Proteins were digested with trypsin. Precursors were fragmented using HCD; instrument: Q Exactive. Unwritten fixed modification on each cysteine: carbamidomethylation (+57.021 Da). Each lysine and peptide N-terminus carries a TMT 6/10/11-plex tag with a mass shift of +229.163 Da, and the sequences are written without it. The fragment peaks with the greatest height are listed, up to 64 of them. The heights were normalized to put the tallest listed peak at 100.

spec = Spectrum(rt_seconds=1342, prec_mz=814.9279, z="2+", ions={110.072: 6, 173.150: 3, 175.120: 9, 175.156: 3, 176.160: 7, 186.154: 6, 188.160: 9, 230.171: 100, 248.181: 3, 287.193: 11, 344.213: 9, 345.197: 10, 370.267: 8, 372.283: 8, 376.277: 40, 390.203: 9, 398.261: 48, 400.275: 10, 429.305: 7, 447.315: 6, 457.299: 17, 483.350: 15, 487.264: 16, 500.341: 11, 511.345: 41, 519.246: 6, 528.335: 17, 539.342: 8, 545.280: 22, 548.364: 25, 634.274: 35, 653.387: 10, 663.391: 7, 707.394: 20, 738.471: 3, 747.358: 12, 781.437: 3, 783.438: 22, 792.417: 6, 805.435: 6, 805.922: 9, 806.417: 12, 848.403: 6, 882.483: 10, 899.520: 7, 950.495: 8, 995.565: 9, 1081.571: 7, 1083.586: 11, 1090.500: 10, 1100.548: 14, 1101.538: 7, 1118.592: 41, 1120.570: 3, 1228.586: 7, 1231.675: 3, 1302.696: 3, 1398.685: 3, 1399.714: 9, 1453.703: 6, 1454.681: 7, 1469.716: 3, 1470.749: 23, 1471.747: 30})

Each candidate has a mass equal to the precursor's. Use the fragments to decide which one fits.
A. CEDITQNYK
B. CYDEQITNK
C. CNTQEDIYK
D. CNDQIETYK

The answer is A, CEDITQNYK. Ion types: b and y; matched: 12 for A, 2 for B, 4 for C and 4 for D.

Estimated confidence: 90%
Assignments: y1 +K = 376.277 | y2 +Y = 539.342 | y3 +N = 653.387 | y4 +Q = 781.437 | y5 +T = 882.483 | y6 +I = 995.565 | b1 +C = 390.203 | b2 +E = 519.246 | b3 +D = 634.274 | b4 +I = 747.358 | b5 +T = 848.403 | b7 +QN = 1090.500 | parent-H2O^2 = 805.922 | parent-NH3^2 = 806.417 | whole tag = 230.171